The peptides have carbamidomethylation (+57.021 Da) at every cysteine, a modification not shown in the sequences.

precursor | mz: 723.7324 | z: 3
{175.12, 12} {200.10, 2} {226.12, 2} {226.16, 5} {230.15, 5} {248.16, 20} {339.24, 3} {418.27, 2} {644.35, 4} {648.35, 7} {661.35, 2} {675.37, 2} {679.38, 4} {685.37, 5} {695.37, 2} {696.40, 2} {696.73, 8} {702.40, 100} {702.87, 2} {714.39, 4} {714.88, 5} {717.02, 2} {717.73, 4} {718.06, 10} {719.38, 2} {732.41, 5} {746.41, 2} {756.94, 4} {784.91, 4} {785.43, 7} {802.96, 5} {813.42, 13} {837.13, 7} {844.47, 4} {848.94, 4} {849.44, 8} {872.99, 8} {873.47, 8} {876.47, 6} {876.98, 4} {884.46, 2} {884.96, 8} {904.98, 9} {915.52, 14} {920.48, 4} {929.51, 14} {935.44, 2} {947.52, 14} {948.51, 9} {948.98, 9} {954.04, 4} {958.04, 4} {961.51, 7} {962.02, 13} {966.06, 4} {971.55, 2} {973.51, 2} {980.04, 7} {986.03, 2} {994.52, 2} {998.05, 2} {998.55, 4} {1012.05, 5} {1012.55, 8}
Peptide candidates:
1. RVVESGGQPASARPVLM(ox)GITK, 0.90
PTMs: oxidation on M17
Elemental formula: C92H161N29O29S
Monoisotopic mass: 2168.1736 Da
Mass error: +0.8 ppm
Backbone bonds with an ion: 9 of 20
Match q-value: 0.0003
Protein: DNA-directed RNA polymerase subunit beta' (rpoC, Q0RRS9)
Neutral mass: 2168.175 Da
Order not fixed by the main ion series: R1-G7, P9-R13, P14-V15
Annotation:
{175.12, 12}[unknown] {200.10, 2}[unknown] {226.12, 2}[unknown] {226.16, 5}[unknown] {230.15, 5}[y2-H2O] {248.16, 20}[y2] {339.24, 3}[unknown] {418.27, 2}[y4] {644.35, 4}[unknown] {648.35, 7}[b13²⁺] {661.35, 2}[y6-NH3] {675.37, 2}[unknown] {679.38, 4}[unknown] {685.37, 5}[b7] {695.37, 2}[unknown] {696.40, 2}[unknown] {696.73, 8}[unknown] {702.40, 100}[p-CH4SO³⁺] {702.87, 2}[unknown] {714.39, 4}[unknown] {714.88, 5}[unknown] {717.02, 2}[unknown] {717.73, 4}[p-H2O³⁺] {718.06, 10}[p-NH3³⁺] {719.38, 2}[unknown] {732.41, 5}[unknown] {746.41, 2}[b15²⁺] {756.94, 4}[unknown] {784.91, 4}[unknown] {785.43, 7}[a8] {802.96, 5}[b16²⁺] {813.42, 13}[b8] {837.13, 7}[unknown] {844.47, 4}[unknown] {848.94, 4}[unknown] {849.44, 8}[unknown] {872.99, 8}[unknown] {873.47, 8}[unknown] {876.47, 6}[b17²⁺] {876.98, 4}[unknown] {884.46, 2}[unknown] {884.96, 8}[unknown] {904.98, 9}[b18²⁺] {915.52, 14}[unknown] {920.48, 4}[unknown] {929.51, 14}[unknown] {935.44, 2}[unknown] {947.52, 14}[unknown] {948.51, 9}[y19-H2O²⁺] {948.98, 9}[y19-NH3²⁺] {954.04, 4}[unknown] {958.04, 4}[unknown] {961.51, 7}[b19²⁺] {962.02, 13}[b19²⁺+i] {966.06, 4}[unknown] {971.55, 2}[unknown] {973.51, 2}[unknown] {980.04, 7}[unknown] {986.03, 2}[unknown] {994.52, 2}[unknown] {998.05, 2}[y20-H2O²⁺] {998.55, 4}[y20-NH3²⁺] {1012.05, 5}[b20²⁺] {1012.55, 8}[b20²⁺+i]

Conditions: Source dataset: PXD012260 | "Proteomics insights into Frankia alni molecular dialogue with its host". The sample was sourced from Frankia alni ACN14a. Experimental condition: strain: ACN14a. The peptides result from digestion with trypsin. Instrument for these spectra: Q Exactive.